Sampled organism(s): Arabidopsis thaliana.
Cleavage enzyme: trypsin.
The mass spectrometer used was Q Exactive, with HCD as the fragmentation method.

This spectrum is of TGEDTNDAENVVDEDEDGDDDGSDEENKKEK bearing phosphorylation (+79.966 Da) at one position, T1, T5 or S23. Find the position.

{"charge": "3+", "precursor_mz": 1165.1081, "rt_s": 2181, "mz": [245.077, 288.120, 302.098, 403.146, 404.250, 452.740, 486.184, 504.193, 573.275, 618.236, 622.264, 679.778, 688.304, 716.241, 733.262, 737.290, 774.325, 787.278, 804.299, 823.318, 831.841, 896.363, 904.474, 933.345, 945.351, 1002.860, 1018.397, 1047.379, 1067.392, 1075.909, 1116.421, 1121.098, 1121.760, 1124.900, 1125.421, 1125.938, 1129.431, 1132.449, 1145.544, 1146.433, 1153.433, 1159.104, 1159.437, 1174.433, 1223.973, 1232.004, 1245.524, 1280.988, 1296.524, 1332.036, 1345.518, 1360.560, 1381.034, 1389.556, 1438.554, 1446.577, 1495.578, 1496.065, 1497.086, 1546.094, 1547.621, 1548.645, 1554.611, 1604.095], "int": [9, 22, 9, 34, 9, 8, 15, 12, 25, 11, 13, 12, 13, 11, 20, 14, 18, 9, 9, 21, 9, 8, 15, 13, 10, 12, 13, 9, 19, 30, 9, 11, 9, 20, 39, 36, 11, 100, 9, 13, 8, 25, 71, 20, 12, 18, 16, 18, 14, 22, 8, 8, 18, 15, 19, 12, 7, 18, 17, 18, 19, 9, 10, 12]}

The site is S23, and the peptide is written TGEDTNDAENVVDEDEDGDDDGS[Phospho]DEENKKEK. Evidence: y14++ at 823.318, y19++ at 1124.900 and y20++ at 1174.433. Fits S23. Does not fit T5. When tested against b3 at 288.120, b4 at 403.146 and y14++ at 823.318, the placement at S23 holds and the placement at T1 does not.

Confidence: almost certain, 99%
Peak labels: 404.250: y3, 904.474: y7, 452.740: y7++, 622.264: y10++, 679.778: y11++, 737.290: y12++, 823.318: y14++, 945.351: y16++, 1002.860: y17++, 1067.392: y18++, 1124.900: y19++, 1174.433: y20++, 1223.973: y21++, 1280.988: y22++, 1345.518: y23++, 1381.034: y24++, 1438.554: y25++, 1495.578: y26++, 1546.094: y27++, 288.120: b3, 403.146: b4, 504.193: b5, 618.236: b6, 733.262: b7, 804.299: b8, 933.345: b9, 1047.379: b10, 1245.524: b12, 1360.560: b13, 1145.544: y10-H3PO4, 573.275: y10-H3PO4++, 688.304: y12-H3PO4++, 774.325: y14-H3PO4++, 831.841: y15-H3PO4++, 896.363: y16-H3PO4++, 1018.397: y18-H3PO4++, 1075.909: y19-H3PO4++, 1232.004: y22-H3PO4++, 1296.524: y23-H3PO4++, 1332.036: y24-H3PO4++, 1389.556: y25-H3PO4++, 1446.577: y26-H3PO4++, 1497.086: y27-H3PO4++, 1554.611: y28-H3PO4++, 486.184: b5-H2O, 716.241: b7-NH3, 787.278: b8-NH3, 1129.431: b11-NH3, 1132.449: prec-H3PO4+++, 1159.104: prec-H2O+++, 1159.437: prec-NH3+++, 245.077: internal ED, 302.098: internal GED